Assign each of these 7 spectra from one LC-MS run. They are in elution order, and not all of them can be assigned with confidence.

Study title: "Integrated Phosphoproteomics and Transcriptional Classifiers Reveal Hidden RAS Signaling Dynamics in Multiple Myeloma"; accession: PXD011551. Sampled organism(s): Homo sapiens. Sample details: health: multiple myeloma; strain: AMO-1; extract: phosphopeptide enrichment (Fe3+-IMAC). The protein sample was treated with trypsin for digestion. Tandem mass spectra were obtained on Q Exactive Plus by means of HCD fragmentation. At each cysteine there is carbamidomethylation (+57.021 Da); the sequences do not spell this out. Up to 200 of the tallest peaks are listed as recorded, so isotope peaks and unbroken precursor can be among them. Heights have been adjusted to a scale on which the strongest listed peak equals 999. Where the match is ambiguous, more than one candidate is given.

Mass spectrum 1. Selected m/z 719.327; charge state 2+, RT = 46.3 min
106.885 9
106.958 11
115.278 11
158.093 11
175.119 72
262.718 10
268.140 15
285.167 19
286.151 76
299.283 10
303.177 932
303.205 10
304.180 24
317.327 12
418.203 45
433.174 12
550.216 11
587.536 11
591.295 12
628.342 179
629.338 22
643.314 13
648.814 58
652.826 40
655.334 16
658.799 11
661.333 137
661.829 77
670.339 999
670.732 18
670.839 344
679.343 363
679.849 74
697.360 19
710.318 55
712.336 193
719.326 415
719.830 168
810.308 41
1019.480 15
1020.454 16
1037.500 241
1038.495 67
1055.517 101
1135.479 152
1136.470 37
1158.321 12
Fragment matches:
175.119 y1
303.177 y2
418.203 y3
628.342 y5
643.314 b7
810.308 b8
1020.454 b10
1135.479 b11
158.093 y1-NH3
285.167 y2-H2O
286.151 y2-NH3
697.360 y6-H3PO4
712.336 b8-H3PO4
1037.500 b11-H3PO4
670.339 precursor-H3PO4++
710.318 precursor-H2O++
719.326 precursor++
304.180 y2 isotope
670.839 precursor-H3PO4++ isotope
719.830 precursor++ isotope
1038.495 b11-H3PO4 isotope
Suggested sequence: ASSSGPRS[Phospho]PLDQR (99%)
Formula: C54H93N20O24P
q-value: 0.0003
Protein's organism: Homo sapiens
Observed mass: 1436.639 Da

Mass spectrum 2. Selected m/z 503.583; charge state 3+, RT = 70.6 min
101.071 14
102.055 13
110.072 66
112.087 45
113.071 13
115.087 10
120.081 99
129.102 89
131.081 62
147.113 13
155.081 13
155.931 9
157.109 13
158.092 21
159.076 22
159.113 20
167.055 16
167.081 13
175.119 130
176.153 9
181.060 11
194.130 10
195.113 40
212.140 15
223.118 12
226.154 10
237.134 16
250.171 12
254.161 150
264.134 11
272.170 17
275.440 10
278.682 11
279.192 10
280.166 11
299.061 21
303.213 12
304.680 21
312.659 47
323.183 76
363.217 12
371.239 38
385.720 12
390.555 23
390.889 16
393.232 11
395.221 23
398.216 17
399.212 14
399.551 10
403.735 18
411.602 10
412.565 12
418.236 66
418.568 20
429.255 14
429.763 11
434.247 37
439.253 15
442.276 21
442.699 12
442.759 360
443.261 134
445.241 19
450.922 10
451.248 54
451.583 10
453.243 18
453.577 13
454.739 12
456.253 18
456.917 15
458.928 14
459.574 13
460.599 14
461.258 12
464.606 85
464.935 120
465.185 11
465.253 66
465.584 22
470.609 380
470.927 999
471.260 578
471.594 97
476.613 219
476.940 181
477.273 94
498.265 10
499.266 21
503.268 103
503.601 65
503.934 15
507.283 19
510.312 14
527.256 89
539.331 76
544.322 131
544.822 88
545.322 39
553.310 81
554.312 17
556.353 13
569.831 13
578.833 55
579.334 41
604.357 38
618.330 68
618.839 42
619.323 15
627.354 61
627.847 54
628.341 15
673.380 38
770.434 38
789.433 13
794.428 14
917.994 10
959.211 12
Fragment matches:
175.119 y1
272.170 y2
371.239 y3
442.759 y7++
507.283 y8++
390.555 y9+++
159.076 b2
157.109 y1-H2O
158.092 y1-NH3
254.161 y2-H2O
510.312 y4-NH3
673.380 y5-NH3
770.434 y6-NH3
385.720 y6-NH3++
434.247 y7-NH3++
398.216 b4-H3PO4
527.256 b5-H3PO4
264.134 b5-H3PO4++
312.659 b6-H3PO4++
131.081 a2
470.927 precursor-H3PO4+++
102.055 Imm-E
112.087 Imm-R-NH3
390.889 y9+++ isotope
443.261 y7++ isotope
471.260 precursor-H3PO4+++ isotope
471.594 precursor-H3PO4+++ 2nd isotope
Suggested sequence: SAT[Phospho]REPPYRVPR (70%) / S[Phospho]ATREPPYRVPR (25%)
Protein's organism: Homo sapiens
Observed mass: 1507.727 Da

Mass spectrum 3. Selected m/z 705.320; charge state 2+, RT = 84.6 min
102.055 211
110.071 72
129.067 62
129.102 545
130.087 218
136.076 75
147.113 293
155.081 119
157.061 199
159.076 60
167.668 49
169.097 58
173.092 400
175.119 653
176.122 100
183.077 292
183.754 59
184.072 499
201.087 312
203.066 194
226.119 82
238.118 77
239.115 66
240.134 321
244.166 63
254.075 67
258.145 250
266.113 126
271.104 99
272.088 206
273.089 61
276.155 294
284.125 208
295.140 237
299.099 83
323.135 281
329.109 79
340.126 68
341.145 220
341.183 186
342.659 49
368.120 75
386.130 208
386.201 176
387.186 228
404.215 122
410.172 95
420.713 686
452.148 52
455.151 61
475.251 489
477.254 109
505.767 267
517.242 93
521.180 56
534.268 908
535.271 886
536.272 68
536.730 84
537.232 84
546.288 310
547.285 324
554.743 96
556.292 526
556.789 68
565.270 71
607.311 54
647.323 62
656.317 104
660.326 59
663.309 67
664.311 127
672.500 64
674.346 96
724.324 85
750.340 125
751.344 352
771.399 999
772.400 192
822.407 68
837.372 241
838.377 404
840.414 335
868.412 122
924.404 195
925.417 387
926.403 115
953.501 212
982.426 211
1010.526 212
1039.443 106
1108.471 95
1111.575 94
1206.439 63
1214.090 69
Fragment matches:
147.113 y1
276.155 y2
404.215 y3
475.251 y4
546.288 y5
674.346 y6
771.399 y7
386.201 y7++
201.087 b2
129.102 y1-H2O
130.087 y1-NH3
258.145 y2-H2O
387.186 y3-NH3
840.414 y8-H3PO4
420.713 y8-H3PO4++
953.501 y9-H3PO4
477.254 y9-H3PO4++
517.242 y9-H2O++
1010.526 y10-H3PO4
505.767 y10-H3PO4++
1111.575 y11-H3PO4
556.292 y11-H3PO4++
183.077 b2-H2O
284.125 b3-H2O
341.145 b4-H2O
102.055 a1
173.092 a2
159.076 TG internal
226.119 PQ internal
556.789 y11-H3PO4++ isotope
772.400 y7 isotope
Suggested sequence: EATGLS[Phospho]PQAAQEK (99%)
Formula: C55H93N16O25P
Protein's organism: Homo sapiens
Observed mass: 1408.625 Da

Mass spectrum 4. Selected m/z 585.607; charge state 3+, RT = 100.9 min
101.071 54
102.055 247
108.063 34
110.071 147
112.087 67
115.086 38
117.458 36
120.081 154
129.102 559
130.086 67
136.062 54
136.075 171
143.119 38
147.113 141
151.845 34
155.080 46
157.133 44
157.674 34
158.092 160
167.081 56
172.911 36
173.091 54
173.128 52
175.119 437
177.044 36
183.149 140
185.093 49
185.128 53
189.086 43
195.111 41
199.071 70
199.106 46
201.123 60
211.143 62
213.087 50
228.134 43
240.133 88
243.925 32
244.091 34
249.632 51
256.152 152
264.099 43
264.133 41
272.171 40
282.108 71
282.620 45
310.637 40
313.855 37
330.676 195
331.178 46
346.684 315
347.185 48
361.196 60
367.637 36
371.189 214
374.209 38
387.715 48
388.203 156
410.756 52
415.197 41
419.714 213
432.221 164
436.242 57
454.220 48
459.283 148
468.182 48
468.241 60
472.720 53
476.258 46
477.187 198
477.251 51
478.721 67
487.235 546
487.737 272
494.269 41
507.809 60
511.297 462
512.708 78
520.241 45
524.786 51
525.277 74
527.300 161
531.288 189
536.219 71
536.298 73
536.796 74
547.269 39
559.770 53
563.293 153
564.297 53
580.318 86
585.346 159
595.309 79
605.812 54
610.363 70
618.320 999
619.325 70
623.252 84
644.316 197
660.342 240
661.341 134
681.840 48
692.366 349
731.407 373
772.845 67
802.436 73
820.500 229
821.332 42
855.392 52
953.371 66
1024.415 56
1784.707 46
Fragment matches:
175.119 y1
432.221 y3
531.288 y4
618.320 y5
731.407 y6
802.436 y7
623.252 b5
953.371 b8
477.187 b8++
1024.415 b9
512.708 b9++
158.092 y1-NH3
415.197 y3-NH3
525.277 b5-H3PO4
821.332 b7-H2O
855.392 b8-H3PO4
468.182 b8-H2O++
101.071 Imm-Q
102.055 Imm-E
112.087 Imm-R-NH3
619.325 y5 isotope
Suggested sequence: LRS[Phospho]ADSENALSVQER (95%)
Formula: C67H116N23O30P
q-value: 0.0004
Protein's organism: Homo sapiens
Observed mass: 1753.799 Da

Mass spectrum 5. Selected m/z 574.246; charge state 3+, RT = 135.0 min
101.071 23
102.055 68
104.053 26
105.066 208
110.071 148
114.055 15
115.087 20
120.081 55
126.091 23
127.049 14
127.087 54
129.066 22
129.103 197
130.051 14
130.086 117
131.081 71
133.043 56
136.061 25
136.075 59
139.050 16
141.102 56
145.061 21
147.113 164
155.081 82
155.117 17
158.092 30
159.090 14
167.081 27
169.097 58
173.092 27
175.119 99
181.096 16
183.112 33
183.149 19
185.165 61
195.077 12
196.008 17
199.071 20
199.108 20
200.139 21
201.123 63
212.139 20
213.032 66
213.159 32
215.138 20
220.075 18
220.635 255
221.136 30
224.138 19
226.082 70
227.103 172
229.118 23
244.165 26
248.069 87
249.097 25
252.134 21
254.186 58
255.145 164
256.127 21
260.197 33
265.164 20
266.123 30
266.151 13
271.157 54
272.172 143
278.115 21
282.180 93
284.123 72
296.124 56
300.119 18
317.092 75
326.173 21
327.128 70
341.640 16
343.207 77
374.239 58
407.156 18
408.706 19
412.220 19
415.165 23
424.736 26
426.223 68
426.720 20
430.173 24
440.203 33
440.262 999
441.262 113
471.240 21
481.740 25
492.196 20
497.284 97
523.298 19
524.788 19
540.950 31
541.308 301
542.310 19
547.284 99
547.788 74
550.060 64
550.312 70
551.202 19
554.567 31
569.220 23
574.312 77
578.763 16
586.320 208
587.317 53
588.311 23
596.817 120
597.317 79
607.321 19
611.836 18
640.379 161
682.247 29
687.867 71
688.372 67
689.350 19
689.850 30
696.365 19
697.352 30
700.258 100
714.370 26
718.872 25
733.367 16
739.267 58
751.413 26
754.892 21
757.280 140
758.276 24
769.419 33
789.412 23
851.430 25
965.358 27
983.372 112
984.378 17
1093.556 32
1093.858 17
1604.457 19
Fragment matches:
175.119 y1
272.172 y2
343.207 y3
440.262 y4
220.635 y4++
541.308 y5
271.157 y5++
640.379 y6
769.419 y7
145.061 b2
158.092 y1-NH3
255.145 y2-NH3
523.298 y5-H2O
751.413 y7-H2O
424.736 y8-H2O++
127.049 b2-H2O
569.220 b6-H3PO4
700.258 b7-H3PO4
757.280 b8-H3PO4
983.372 b10-H3PO4
266.151 PAP internal
284.123 GPE internal
326.173 PEV internal
415.165 PEMG internal
102.055 Imm-E
104.053 Imm-M
221.136 y4++ isotope
441.262 y4 isotope
542.310 y5 isotope
984.378 b10-H3PO4 isotope
Suggested sequence: GSES[Phospho]PEMGPEVTPAPR (98%)
Formula: C68H110N19O29PS
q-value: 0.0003
Protein's organism: Homo sapiens
Observed mass: 1719.716 Da

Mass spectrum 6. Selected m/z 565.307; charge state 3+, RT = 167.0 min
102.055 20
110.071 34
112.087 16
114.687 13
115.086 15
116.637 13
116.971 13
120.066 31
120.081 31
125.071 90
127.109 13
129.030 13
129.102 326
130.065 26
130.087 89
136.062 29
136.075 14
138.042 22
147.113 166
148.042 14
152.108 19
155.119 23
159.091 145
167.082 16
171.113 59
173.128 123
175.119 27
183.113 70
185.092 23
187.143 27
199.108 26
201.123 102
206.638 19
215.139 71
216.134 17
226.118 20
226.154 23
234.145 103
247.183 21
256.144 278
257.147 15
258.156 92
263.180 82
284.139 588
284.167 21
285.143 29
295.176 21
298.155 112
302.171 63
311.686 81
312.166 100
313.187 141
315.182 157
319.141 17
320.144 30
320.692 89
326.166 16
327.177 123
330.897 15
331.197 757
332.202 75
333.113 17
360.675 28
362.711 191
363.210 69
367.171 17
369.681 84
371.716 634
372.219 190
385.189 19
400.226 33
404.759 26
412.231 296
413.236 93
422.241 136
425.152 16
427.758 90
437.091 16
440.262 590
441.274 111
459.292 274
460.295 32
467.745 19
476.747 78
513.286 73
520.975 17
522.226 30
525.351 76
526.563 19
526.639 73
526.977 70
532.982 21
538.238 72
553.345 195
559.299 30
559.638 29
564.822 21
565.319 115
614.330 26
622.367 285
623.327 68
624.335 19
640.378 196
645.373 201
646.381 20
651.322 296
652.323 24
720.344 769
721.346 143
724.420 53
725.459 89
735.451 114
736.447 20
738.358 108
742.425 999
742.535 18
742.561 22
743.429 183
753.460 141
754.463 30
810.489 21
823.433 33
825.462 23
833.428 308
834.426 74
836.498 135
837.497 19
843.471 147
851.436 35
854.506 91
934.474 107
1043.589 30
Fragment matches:
147.113 y1
234.145 y2
331.197 y3
459.292 y4
645.373 y5
742.425 y6
371.716 y6++
843.471 y7
422.241 y7++
1043.589 y9
258.156 b2
425.152 b3
538.238 b4
651.322 b5
326.166 b5++
738.358 b6
369.681 b6++
851.436 b7
476.747 b8++
129.102 y1-H2O
130.087 y1-NH3
216.134 y2-H2O
313.187 y3-H2O
724.420 y6-H2O
362.711 y6-H2O++
825.462 y7-H2O
327.177 b3-H3PO4
440.262 b4-H3PO4
553.345 b5-H3PO4
640.378 b6-H3PO4
720.344 b6-H2O
320.692 b6-H3PO4++
360.675 b6-H2O++
753.460 b7-H3PO4
833.428 b7-H2O
854.506 b8-H3PO4
934.474 b8-H2O
427.758 b8-H3PO4++
467.745 b8-H2O++
623.327 a5
559.299 precursor-H2O+++
167.082 PS-H2O internal
171.113 TP-CO internal
173.128 IS-CO internal
183.113 IS-H2O internal
185.092 PS internal
187.143 LT-CO internal
199.108 TP internal
201.123 IS internal
215.139 LT internal
226.154 KP internal
256.144 PW-CO internal
284.139 PW internal
302.171 SLT internal
315.182 WK internal
385.189 TPW internal
112.087 Imm-R-NH3
159.091 Imm-W
257.147 PW-CO internal isotope
285.143 PW internal isotope
332.202 y3 isotope
363.210 y6-H2O++ isotope
372.219 y6++ isotope
460.295 y4 isotope
559.638 precursor-H2O+++ isotope
624.335 a5 isotope
646.381 y5 isotope
652.323 b5 isotope
721.346 b6-H2O isotope
743.429 y6 isotope
754.463 b7-H3PO4 isotope
834.426 b7-H2O isotope
Suggested sequence: RTS[Phospho]IISLTPWKPSK (95%)
Formula: C74H125N20O23P
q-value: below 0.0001
Protein's organism: Homo sapiens
Observed mass: 1692.899 Da

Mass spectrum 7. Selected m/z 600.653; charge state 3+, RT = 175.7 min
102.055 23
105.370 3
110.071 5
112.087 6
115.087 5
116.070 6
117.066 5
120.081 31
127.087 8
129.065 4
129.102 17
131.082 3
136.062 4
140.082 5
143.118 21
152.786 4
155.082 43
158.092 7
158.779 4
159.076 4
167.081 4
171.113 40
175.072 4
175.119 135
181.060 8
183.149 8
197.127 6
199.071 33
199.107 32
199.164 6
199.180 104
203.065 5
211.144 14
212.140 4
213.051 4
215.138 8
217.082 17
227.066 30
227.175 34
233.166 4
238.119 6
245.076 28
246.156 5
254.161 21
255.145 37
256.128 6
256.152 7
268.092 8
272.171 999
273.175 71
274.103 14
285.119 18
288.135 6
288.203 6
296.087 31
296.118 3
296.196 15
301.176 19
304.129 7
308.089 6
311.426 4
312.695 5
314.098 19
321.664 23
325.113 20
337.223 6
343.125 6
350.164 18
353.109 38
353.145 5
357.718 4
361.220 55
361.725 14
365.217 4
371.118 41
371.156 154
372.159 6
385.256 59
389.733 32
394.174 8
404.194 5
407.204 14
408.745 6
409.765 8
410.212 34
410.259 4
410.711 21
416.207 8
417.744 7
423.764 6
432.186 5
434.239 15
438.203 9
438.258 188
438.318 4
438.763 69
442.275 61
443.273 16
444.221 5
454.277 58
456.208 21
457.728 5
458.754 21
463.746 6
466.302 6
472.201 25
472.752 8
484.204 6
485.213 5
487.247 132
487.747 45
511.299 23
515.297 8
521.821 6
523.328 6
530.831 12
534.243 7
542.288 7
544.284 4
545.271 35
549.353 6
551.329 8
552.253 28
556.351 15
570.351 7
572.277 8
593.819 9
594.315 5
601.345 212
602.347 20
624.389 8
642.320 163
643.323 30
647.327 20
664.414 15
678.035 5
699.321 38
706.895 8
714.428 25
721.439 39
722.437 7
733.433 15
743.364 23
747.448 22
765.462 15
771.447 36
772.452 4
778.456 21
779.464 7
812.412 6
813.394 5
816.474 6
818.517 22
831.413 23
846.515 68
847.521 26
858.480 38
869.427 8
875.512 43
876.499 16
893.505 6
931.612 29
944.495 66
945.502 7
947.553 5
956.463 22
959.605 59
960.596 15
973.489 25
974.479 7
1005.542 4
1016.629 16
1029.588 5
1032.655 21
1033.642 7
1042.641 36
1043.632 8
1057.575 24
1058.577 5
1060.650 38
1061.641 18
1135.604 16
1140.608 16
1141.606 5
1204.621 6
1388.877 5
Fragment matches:
175.119 y1
272.171 y2
444.221 y4
545.271 y5
642.320 y6
321.664 y6++
743.364 y7
227.175 b2
394.174 b3
647.327 b5
831.413 b7
416.207 b7++
944.495 b8
472.752 b8++
1057.575 b9
158.092 y1-NH3
254.161 y2-H2O
255.145 y2-NH3
1135.604 y11-H2O
296.196 b3-H3PO4
549.353 b5-H3PO4
733.433 b7-H3PO4
813.394 b7-H2O
407.204 b7-H2O++
846.515 b8-H3PO4
423.764 b8-H3PO4++
463.746 b8-H2O++
959.605 b9-H3PO4
1060.650 b10-H3PO4
1140.608 b10-H2O
530.831 b10-H3PO4++
199.180 a2
1029.588 a9
131.082 TG-CO internal
159.076 TG internal
171.113 TP-CO internal
197.127 LT-H2O internal
199.107 TP internal
215.138 LT internal
238.119 PTG-H2O internal
256.128 PTG internal
274.103 TGD internal
371.156 PTGD internal
454.277 RPSL internal
534.243 LS[Phospho]PR internal
551.329 PRPSL internal
664.414 PRPSLL internal
112.087 Imm-R-NH3
273.175 y2 isotope
372.159 PTGD internal isotope
643.323 y6 isotope
847.521 b8-H3PO4 isotope
945.502 b8 isotope
1058.577 b9 isotope
1141.606 b10-H2O isotope
Suggested sequence: LLS[Phospho]PRPSLLTPTGDPR (95%)
Formula: C76H131N22O26P
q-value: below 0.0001
Protein's organism: Homo sapiens
Observed mass: 1798.937 Da